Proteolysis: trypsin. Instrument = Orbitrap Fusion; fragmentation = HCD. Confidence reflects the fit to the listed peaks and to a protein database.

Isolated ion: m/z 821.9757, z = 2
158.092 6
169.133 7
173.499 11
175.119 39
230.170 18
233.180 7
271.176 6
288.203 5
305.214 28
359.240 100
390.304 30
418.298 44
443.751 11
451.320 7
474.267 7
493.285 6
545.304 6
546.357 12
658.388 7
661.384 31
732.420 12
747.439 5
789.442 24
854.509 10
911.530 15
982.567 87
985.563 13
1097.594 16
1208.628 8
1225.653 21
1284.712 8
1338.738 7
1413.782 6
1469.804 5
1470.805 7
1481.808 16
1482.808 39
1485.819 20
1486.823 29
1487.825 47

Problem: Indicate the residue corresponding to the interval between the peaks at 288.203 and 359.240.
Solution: Gap 71.037: alanine (A), residue mass 71.037.

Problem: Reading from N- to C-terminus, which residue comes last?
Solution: R, that is, arginine.

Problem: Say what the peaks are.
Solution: 359.240: y3, 982.567: y10, 418.298: b1, 175.119: y1, 661.384: b3, 390.304: a1, 305.214: whole tag, 789.442: b5, 1225.653: y12, 1097.594: y11, 911.530: y9, 985.563: b7, 546.357: b2, 732.420: b4, 854.509: y8, 1208.628: y12-NH3, 1284.712: b10, 474.267: y4, 658.388: y6, 545.304: y5, 158.092: y1-NH3, 271.176: y2-NH3, 288.203: y2

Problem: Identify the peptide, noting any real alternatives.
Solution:
1) [TMTpro]-IQDAGPVLADALR	99%